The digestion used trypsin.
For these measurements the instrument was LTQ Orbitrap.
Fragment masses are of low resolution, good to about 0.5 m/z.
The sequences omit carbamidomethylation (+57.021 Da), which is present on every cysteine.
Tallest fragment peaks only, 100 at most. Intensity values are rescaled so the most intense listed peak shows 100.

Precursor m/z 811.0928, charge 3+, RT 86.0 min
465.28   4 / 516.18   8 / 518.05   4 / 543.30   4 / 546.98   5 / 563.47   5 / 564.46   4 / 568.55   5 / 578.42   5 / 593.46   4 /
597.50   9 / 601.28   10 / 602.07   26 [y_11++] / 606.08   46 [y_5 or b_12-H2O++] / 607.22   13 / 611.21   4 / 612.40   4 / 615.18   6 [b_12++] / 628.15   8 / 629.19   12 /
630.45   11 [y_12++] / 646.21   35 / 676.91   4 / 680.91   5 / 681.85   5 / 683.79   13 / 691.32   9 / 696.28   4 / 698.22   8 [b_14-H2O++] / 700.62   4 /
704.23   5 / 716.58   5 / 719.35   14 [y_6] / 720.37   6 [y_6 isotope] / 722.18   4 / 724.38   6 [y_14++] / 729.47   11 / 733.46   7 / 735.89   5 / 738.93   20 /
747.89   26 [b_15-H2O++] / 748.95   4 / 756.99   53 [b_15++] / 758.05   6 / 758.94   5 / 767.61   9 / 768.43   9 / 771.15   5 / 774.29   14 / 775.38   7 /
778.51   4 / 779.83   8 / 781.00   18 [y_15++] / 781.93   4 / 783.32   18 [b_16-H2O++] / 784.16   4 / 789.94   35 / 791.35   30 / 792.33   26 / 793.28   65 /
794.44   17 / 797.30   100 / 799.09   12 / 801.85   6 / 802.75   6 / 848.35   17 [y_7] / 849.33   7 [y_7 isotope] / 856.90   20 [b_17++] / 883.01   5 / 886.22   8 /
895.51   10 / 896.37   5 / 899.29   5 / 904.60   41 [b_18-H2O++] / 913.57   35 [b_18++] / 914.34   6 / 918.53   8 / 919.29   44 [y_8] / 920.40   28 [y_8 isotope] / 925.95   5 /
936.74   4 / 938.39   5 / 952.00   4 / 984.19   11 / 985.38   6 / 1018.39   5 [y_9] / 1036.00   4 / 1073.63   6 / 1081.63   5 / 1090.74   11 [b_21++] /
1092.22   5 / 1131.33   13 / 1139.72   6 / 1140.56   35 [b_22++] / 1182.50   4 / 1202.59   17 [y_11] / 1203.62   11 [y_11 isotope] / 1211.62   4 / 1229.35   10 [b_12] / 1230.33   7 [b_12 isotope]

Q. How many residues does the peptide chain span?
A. Residues: 23.

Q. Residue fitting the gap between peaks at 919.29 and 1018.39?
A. The step is 99.10; valine (V) has residue mass 99.07 and matches it.

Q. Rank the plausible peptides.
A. FHDSSSPLLTSGPSVAELPWAVK(+6)
Confidence in the match: near certain, 99%

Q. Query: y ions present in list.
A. y6, y7, y8, y9, y11, y12, y14 and y15.

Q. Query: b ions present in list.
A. b12, b15, b17, b18, b21 and b22.

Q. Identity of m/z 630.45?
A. The signal at m/z 630.45 corresponds to y_12++, namely the last 12 residues (GPSVAELPWAVK), charge 2+.